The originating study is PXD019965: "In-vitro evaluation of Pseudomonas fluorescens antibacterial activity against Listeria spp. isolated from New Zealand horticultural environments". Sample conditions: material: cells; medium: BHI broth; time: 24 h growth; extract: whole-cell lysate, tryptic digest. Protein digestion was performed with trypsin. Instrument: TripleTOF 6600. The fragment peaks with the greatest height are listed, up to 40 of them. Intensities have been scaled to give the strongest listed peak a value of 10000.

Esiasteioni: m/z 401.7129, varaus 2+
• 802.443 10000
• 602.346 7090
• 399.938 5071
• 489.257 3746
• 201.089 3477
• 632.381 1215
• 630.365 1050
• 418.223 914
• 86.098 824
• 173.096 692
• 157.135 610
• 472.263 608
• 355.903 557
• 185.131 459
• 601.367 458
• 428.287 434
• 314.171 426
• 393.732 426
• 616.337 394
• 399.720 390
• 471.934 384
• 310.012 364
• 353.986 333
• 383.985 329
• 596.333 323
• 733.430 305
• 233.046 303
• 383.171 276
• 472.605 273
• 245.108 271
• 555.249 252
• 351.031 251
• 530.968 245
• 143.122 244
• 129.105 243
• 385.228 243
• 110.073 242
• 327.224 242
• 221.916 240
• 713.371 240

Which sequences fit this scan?
AEIAWGR (85%)

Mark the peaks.
Imm-L/I 86.098; a2 173.096; b2 201.089; b3 314.171; y3 418.223; y4 489.257; y5 602.346; y6-H2O 713.371

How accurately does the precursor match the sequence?
With a calculated m/z of 401.7139, the error comes to -2.6 ppm.